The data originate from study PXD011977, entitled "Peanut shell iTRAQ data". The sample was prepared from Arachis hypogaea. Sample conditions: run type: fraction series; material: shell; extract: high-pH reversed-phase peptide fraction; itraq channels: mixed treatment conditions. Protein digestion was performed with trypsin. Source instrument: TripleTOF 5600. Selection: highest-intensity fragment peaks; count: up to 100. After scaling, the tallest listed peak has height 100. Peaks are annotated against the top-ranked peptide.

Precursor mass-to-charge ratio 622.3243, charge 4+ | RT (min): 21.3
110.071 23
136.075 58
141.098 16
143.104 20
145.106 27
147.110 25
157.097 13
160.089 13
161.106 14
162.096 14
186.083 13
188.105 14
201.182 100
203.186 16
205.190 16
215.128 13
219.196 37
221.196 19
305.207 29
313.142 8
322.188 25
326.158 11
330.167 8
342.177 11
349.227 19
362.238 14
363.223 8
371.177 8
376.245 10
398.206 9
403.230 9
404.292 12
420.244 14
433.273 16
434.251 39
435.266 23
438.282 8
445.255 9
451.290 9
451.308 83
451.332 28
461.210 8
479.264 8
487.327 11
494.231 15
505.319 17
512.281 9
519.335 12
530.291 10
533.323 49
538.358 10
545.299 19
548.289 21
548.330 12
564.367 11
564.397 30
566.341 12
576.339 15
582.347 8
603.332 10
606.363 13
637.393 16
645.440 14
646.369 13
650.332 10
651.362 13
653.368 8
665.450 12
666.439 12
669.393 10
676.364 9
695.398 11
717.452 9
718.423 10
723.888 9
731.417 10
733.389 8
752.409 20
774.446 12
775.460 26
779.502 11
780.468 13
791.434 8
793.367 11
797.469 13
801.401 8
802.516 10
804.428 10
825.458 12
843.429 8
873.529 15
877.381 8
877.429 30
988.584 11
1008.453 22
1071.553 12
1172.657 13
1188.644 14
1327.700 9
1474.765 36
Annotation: y1 +K[iTRAQ8plex] (451.308) | y2 +D (566.341) | y3 +A (637.393) | y4 +D (752.409) | y12++ (791.434) | y15+++ +DVR (651.362) | b1 +[iTRAQ8plex]-E (434.251) | b3 +TD (650.332) | b7++ (530.291) | b8 +L (1172.657) | b11 +SSQ (1474.765) | y2-H2O (548.330) | cleaved tag (305.207)
Match: [iTRAQ8plex]-ETDVRPGLSSQIFDADK[iTRAQ8plex] (confident)
Modified residues: an iTRAQ 8-plex tag on the N-terminus and an iTRAQ 8-plex tag on K17
Formula: C94[13C]14H176N28[15N]2O36
Monoisotopic mass: 2485.3274 Da
Mass error: -23.8 ppm
Cleavages seen: 11 of 16
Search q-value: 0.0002
Source protein: Uncharacterized protein (Ahy_A08g038132, A0A445BSP5)
Protein's organism: Arachis hypogaea
Observed mass: 2485.268 Da
Stretches of unproven order: V4-R5, P6-G7, S9-Q11, I12-F13